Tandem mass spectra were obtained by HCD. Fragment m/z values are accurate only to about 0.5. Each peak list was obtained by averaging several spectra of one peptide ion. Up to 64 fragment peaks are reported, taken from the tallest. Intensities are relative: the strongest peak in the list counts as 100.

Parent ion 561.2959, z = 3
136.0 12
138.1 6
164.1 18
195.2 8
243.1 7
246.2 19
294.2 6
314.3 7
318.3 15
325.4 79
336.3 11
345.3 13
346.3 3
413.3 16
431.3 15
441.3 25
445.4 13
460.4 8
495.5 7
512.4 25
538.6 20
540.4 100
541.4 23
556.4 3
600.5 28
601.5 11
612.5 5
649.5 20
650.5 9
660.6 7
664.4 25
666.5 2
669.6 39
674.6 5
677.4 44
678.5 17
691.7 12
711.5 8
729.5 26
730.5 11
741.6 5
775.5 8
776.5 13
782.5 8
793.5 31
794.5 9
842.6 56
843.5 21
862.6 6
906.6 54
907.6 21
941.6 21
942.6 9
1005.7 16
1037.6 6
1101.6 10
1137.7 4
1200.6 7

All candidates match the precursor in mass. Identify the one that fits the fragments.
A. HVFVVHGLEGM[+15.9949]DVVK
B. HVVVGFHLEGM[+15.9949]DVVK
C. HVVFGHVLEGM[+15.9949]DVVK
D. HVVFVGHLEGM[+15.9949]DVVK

The answer is C.

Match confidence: 99%
Explained peaks: 540.4: b5+ | 906.6: y8+ | 677.4: b6+ | 669.6: b12++ | 793.5: y7+ | 600.5: y11++ | 512.4: a5+ | 664.4: y6+ | 541.4: b5+ iso1 | 907.6: y8+ iso1 | 649.5: a6+ | 538.6: b10++ | 246.2: y2+ | 678.5: b6+ iso1 | 1005.7: y9+ | 318.3: b3-H2O+ | 776.5: b7+ | 345.3: y3+ | 336.3: b3+ | 794.5: y7+ iso1 | 775.5: y7-H2O+ | 460.4: y4+